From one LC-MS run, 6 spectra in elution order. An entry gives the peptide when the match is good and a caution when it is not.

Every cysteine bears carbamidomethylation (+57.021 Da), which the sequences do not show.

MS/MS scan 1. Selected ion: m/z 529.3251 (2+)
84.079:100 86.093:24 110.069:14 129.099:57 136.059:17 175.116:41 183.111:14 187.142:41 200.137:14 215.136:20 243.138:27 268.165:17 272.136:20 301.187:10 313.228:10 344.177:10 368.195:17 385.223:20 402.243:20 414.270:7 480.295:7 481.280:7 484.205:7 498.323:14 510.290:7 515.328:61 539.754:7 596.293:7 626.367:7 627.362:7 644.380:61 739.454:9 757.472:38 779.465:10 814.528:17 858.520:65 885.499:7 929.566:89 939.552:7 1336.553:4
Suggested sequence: KATIELLNR (near certain, 99%)
Modifications: none | Precursor mass error: +6.1 ppm | Matched intensity: 74% | Bond coverage: 7 of 8
Fragment annotation:
imm(K-17)	84.079
y1	175.116
b2-17	183.111
internal TI-28	187.142
b2	200.137
internal TI	215.136
internal IE	243.138
y2-17	272.136
b3	301.187
internal TIE	344.177
y3-17	385.223
y3	402.243
b4	414.270
y4-17	498.323
y4	515.328
y5-18	626.367
y5-17	627.362
y5	644.380
y6-18	739.454
y6	757.472
y7	858.520
y8	929.566

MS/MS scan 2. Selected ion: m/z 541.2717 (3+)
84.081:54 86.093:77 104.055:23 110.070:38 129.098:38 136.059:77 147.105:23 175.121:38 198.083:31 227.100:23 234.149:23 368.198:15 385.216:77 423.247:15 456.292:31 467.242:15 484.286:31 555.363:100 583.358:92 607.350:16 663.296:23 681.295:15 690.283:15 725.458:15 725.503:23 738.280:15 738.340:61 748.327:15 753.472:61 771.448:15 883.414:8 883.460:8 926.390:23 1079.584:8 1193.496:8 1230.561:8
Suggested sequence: LRDVVIGMGACTDSK (near certain, 99%)
Modifications: only the fixed ones | Precursor mass error: -1.9 ppm | Matched intensity: 64% | Bond coverage: 9 of 14
Fragment annotation:
imm(K-17)	84.081
imm(L/I)	86.093
imm(M)	104.055
y2	234.149
b3-17	368.198
b3	385.216
a4	456.292
b4	484.286
a5	555.363
b5	583.358
y6-18	663.296
y6	681.295
a7	725.458
y7	738.280
b14(2+)	738.340
b7	753.472
y9	926.390

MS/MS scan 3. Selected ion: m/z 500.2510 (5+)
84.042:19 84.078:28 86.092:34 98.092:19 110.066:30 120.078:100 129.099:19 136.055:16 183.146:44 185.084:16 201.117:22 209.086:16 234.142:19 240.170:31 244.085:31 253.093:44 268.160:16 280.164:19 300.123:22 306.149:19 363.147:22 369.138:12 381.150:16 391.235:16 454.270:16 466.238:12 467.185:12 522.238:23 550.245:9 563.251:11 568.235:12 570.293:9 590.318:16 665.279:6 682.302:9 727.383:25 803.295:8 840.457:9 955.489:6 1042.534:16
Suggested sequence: VGPISVGPSGGEFSSPSDLHDQLSK (very likely, 90%)
Modifications: none | Precursor mass error: +2.1 ppm | Matched intensity: 16% | Bond coverage: 8 of 24
Fragment annotation:
a2	129.099
y2	234.142
b5	454.270
y10(2+)	570.293
y5	590.318
y6	727.383
y7	840.457
y8	955.489
y9	1042.534

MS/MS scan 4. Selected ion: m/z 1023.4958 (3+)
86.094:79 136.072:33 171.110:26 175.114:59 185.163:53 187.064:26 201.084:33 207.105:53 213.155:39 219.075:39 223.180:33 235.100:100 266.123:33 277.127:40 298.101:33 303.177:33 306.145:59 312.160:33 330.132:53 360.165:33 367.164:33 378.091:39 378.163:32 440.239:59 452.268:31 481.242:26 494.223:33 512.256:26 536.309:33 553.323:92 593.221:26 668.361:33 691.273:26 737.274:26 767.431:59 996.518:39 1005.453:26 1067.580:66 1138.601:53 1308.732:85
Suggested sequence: IVDDMFETM[+15.9949]YAEEGIGLAATQVDIHQR (toss-up, 45%) / IVDDM[+15.9949]FETMYAEEGIGLAATQVDIHQR (toss-up, 45%)
Too few site-determining ions to place the modification firmly.
Fragment annotation, assuming the first:
imm(L/I)	86.094
internal GI	171.110
y1	175.114
a2	185.163
internal AE	201.084
b2	213.155
internal HQ	266.123
y2	303.177
internal VDD	330.132
internal FET	378.163
y3	440.239
y4-17	536.309
y4	553.323
y5	668.361
y6	767.431
y8	996.518
y9	1067.580
y10	1138.601
y12	1308.732

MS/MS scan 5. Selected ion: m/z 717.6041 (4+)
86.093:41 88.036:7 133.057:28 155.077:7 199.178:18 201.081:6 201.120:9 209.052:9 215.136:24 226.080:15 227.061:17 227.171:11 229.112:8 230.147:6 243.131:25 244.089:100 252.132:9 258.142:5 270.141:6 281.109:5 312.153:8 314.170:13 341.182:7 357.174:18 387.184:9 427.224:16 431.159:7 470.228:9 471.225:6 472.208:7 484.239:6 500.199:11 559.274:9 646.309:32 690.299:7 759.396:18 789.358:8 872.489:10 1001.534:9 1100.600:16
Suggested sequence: NEQDMAM[+15.9949]AGALDGVFIPHLRGSGPPDR (long shot, 30%) / NEQDM[+15.9949]AMAGALDGVFIPHLRGSGPPDR (long shot, 30%)
Too few site-determining ions to place the modification firmly.
Fragment annotation, assuming the first:
b2-18	226.080
b2-17	227.061
b2	244.089
internal GPP	252.132
internal GALD	357.174
y3	387.184
y4	484.239

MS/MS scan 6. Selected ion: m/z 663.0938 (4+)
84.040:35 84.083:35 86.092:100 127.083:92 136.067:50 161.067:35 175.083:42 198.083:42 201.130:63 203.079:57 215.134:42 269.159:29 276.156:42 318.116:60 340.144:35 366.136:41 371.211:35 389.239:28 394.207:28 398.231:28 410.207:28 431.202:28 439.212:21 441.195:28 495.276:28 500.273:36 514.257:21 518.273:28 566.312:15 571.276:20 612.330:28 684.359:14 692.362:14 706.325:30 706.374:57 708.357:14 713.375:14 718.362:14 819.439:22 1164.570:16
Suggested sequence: AMLQDIATLTGGTVISEEIGMELEK (very likely, 90%)
Modifications: none | Precursor mass error: +6.5 ppm | Matched intensity: 29% | Bond coverage: 7 of 24
Fragment annotation:
imm(K-17)	84.083
a2	175.083
b2	203.079
y2	276.156
y3-18	371.211
y3	389.239
y7(2+)	410.207
y4-18	500.273
y4	518.273
y6	706.325
y7	819.439
y10	1164.570

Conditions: Digestion was done with trypsin.